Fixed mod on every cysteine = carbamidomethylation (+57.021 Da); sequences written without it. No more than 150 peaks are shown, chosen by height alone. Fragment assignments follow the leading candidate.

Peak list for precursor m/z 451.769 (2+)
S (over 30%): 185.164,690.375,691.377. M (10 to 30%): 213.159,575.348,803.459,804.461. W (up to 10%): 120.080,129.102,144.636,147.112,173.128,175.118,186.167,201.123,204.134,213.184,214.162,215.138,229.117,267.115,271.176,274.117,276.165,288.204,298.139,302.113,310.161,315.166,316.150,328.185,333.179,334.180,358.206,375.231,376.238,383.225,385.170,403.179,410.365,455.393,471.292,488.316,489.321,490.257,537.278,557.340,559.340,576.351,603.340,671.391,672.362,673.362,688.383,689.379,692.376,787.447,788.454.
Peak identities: y1 = 175.118 | y2 = 288.204 | y3 = 375.231 | y4 = 488.316 | y5 = 575.348 | y6 = 690.375 | y7 = 803.459 | b2 = 213.159 | b3 = 328.185 | y2-NH3 = 271.176 | y3-NH3 = 358.206 | y4-NH3 = 471.292 | y5-H2O = 557.340 | y6-H2O = 672.362 | a2 = 185.164 | internal-SL-CO = 173.128 | internal-SL = 201.123 | internal-LD = 229.117 | internal-LDS-H2O = 298.139 | internal-LDS = 316.150 | internal-DSLS = 403.179 | a2 isotope = 186.167 | b2 isotope = 214.162 | y3 isotope = 376.238 | y4 isotope = 489.321 | y5 isotope = 576.351 | y6-H2O isotope = 673.362 | y6 isotope = 691.377 | y6 2nd isotope = 692.376 | y7 isotope = 804.461
Sequences that fit:
1. VLDSLSLR (secure, 99%)
Modified residues: none; Chemical formula: C39H71N11O13; Share of listed intensity explained: 89%; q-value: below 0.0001; Protein match: Semaphorin-2A (mab-20, Q95XP4); Species: Caenorhabditis elegans; Neutral mass: 901.523 Da; Residues the ladder does not order: none

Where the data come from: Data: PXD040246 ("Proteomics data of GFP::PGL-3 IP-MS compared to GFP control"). The sample was sourced from Caenorhabditis elegans. Cleavage enzyme: trypsin. Fragmentation was carried out by HCD, with Orbitrap Exploris 480 as the instrument.